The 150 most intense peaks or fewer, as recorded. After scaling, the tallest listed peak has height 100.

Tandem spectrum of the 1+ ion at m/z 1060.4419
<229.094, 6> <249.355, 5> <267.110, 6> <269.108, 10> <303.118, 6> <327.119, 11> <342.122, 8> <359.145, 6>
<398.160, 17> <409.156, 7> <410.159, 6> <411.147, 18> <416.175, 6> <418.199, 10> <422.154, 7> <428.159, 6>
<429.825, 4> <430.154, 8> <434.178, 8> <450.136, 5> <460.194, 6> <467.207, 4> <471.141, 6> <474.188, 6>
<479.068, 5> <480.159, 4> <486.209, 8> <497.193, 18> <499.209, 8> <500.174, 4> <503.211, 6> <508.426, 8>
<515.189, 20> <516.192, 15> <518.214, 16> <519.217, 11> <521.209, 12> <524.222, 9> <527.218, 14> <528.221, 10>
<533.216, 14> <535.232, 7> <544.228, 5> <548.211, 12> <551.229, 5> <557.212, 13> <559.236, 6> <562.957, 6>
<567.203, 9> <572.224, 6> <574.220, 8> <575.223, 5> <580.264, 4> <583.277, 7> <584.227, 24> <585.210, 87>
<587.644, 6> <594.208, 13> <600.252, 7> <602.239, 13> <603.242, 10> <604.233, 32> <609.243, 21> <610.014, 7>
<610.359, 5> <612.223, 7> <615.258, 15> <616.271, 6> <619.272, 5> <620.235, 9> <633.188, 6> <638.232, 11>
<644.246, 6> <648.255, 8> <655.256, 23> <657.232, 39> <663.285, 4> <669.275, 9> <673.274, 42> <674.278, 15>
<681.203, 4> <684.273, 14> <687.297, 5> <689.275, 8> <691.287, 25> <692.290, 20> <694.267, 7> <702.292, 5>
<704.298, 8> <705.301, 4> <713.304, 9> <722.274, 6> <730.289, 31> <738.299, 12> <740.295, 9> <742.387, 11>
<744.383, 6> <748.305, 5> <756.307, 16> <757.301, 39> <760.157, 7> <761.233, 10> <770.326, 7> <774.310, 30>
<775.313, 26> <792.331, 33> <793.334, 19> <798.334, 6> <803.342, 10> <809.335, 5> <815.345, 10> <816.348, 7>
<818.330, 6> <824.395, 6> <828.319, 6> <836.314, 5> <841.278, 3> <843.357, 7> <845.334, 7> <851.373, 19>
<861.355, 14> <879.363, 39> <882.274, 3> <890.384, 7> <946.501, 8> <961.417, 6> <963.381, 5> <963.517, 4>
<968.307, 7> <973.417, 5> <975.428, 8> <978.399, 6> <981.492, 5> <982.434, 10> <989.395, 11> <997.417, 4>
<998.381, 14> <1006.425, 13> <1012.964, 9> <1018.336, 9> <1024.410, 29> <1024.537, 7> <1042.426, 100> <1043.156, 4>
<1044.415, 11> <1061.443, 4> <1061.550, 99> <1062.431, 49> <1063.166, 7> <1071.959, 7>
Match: QETSSSATSY - 0.95 / EQTSSSATSY - 0.05
The order of two neighbouring residues is in doubt.
Modifications: none; Molecular formula: C42H65N11O21; Calculated monoisotopic mass: 1059.4356 Da; Bond coverage: 7 of 9; Protein match: Exocyst complex component 7 (EXOC7, Q9UPT5); Residues: 527-536; Precursor neutral mass: 1059.435 Da
Assigned peaks (first sequence):
- 269.11: y2
- 533.22: b5
- 602.24: b6-H2O
- 603.24: b6-H2O isotope
- 615.26: y6
- 616.27: y6 isotope
- 663.29: a7
- 673.27: b7-H2O
- 674.28: b7-H2O isotope
- 684.27: y7-H2O
- 691.29: b7
- 692.29: b7 isotope
- 702.29: y7
- 774.31: b8-H2O
- 775.31: b8-H2O isotope
- 792.33: b8
- 793.33: b8 isotope
- 803.34: y8
- 851.37: a9
- 861.36: b9-H2O
- 879.36: b9
- 1042.43: precursor-H2O

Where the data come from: The origin of the sample is Homo sapiens. Sample conditions: material: pleural effusion cells; clinical group: epithelioid malignant pleural mesothelioma; extract: HLA class I peptides (W6/32 immunoprecipitation). Enzyme: none (no digestion step). The mass spectrometer used for acquisition was Bruker Daltonics timsTOF series.